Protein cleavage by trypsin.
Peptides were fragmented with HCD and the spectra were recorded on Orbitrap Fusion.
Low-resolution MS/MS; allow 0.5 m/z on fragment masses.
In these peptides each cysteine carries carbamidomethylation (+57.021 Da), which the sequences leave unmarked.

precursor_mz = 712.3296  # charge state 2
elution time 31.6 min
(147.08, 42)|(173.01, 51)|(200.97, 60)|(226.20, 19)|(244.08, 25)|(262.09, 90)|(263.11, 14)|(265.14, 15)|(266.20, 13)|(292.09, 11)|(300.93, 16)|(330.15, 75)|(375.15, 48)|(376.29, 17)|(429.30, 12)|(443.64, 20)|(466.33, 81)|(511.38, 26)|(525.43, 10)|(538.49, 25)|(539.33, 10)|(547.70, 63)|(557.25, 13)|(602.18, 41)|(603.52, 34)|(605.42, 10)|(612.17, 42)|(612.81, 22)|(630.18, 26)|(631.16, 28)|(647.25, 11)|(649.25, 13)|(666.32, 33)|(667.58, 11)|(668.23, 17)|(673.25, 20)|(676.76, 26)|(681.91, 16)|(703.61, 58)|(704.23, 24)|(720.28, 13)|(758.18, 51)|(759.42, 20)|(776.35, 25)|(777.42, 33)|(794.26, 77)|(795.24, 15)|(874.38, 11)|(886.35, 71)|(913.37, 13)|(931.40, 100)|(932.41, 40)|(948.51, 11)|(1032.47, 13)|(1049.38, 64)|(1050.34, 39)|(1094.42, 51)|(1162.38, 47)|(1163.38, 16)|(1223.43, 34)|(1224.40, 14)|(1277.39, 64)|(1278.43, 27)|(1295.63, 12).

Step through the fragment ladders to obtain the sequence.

Charge 2+ and m/z 712.3296 put the neutral mass of the precursor at 1422.645 Da.

Reading the y ions from the C-terminus, with water plus a proton (19.018) as the start:
y1 147.08: +128.06 = K/Q
y2 262.09: +115.01 = D
y3 375.15: +113.06 = L/I
y5 666.32: +291.17 = possibly C(+57.02) + M, or K/Q + Y
y6 794.26: +127.94 = K/Q
y7 931.40: +137.14 = H
y8 1094.42: +163.02 = Y
y9 1223.43: +129.01 = E
Gap from the last y ion to MH+: 200.22 = possibly A + E, or L/I + S, or T + V

The b ions, taken from the N-terminus, build up from a proton (1.007):
b2 200.97: +199.96 = possibly A + E, or L/I + S, or T + V
b3 330.15: +129.18 = E
b5 630.18: +300.03 = possibly H + Y, or N + W
b6 758.18: +128.00 = K/Q
b7 886.35: +128.17 = K/Q
b8 1049.38: +163.03 = Y
b9 1162.38: +113.00 = L/I
b10 1277.39: +115.01 = D
Spacing between the final b ion and MH+ minus water: 128.25 = K/Q

Combined: (199.96 Da)EYH(K/Q)(K/Q)YLD(K/Q). These steps give only the mass of each gap. Read L as L or I.

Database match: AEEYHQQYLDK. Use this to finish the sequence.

AE weighs 200.080, for the gap of 199.96.
Total: 1422.642 Da calculated, 1422.645 Da from the precursor.

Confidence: secure, 99%
Peak labels: {"y7": 931.40, "y2": 262.09, "y7²⁺": 466.33, "y6": 794.26, "b3": 330.15, "b7": 886.35, "b10": 1277.39, "b8": 1049.38, "y8²⁺": 547.70, "b2": 200.97, "precursor-H2O²⁺": 703.61, "y8": 1094.42, "a2": 173.01, "b6": 758.18, "y3": 375.15, "b9": 1162.38, "y1": 147.08, "y9²⁺ or b5-H2O": 612.17, "y7 isotope": 932.41, "b8 isotope": 1050.34, "y9": 1223.43, "y5": 666.32, "b10 isotope": 1278.43, "y10²⁺": 676.76, "b5": 630.18, "y2-H2O": 244.08, "y6-H2O": 776.35, "b7²⁺": 443.64, "y3 isotope": 376.29, "b9 isotope": 1163.38, "y6 isotope": 795.24, "y9 isotope": 1224.40, "y7-H2O": 913.37, "y5-NH3": 649.25}